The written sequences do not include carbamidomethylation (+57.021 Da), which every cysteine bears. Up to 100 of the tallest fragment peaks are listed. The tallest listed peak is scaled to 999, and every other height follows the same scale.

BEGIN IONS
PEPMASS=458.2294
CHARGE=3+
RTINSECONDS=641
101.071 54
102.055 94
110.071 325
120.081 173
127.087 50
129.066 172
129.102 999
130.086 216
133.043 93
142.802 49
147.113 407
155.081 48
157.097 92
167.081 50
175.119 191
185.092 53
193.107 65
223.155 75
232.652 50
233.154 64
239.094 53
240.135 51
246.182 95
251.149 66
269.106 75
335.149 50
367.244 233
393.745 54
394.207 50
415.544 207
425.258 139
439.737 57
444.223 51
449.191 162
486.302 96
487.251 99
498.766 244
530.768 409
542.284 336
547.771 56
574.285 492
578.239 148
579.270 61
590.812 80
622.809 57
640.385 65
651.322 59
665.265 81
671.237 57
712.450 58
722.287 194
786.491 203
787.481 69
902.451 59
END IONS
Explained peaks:
m/z 175.12: y1
m/z 902.45: y8
m/z 487.25: y9(2+)
m/z 530.77: y10(2+)
m/z 574.29: y11(2+)
m/z 622.81: y12(2+)
m/z 415.54: y12(3+)
m/z 651.32: y13(2+)
m/z 129.07: b2
m/z 498.77: y10-64(2+)
m/z 542.28: y11-64(2+)
m/z 590.81: y12-64(2+)
m/z 101.07: a2
Putative peptide: AGPSSAAQAGRPM[+15.9949]R
Probability correct: 99%
Runners-up: none found
Modifications: oxidation on M13 | Monoisotopic mass: 1371.6677 Da | Precursor error: -1.0 ppm | Explained intensity: 32% | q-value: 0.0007 | Order not shown by the fragments: A7-M13

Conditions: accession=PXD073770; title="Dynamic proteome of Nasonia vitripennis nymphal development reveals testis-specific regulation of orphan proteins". Derived from Nasonia vitripennis. The protein sample was treated with trypsin for digestion. Source instrument: Q Exactive HF.